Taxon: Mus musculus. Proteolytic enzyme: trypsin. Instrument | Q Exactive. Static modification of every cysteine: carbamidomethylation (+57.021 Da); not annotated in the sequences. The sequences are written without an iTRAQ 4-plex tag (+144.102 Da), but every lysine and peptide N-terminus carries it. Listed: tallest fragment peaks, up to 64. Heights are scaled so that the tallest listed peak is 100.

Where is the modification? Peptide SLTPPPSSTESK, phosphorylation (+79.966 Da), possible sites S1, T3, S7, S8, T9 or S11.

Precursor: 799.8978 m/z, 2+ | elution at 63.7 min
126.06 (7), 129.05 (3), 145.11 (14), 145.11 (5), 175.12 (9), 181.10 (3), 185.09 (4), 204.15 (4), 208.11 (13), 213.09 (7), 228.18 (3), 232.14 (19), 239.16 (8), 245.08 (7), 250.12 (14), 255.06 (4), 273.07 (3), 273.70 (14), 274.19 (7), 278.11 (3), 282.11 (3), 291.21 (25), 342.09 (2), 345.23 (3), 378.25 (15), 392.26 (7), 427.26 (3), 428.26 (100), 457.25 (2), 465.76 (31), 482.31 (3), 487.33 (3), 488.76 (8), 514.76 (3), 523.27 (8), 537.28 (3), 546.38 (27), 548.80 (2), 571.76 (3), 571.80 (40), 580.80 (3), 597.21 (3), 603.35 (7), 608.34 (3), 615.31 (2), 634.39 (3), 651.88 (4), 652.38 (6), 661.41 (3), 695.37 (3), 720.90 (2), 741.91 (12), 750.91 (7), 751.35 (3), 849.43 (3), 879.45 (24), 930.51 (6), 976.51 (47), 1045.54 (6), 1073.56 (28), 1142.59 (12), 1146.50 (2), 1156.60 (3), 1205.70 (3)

Position of the modification: T3. Written out: SLT(+79.97)PPPSSTESK. Ion(s) b1 at 232.14 and b2 at 345.23: match for T3, no match for S1. Take y7 at 879.45, y8 at 976.51 and y9 at 1073.56: this evidence fits T3 and not S7. The assignment to T3 agrees with y7 at 879.45, y8 at 976.51 and y9 at 1073.56, while the assignment to S8 does not.

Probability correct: 99%
Peak labels:
145.11  cleaved tag
185.09  internal PS
204.15  a1
232.14  b1
274.19  y1-NH3
291.21  y1
345.23  b2
378.25  y2
428.26  b3-H3PO4
488.76  y8 2+
537.28  y9 2+
608.34  y4
695.37  y5
750.91  prec-H3PO4 2+
879.45  y7
976.51  y8
1073.56  y9
1156.60  y10-H3PO4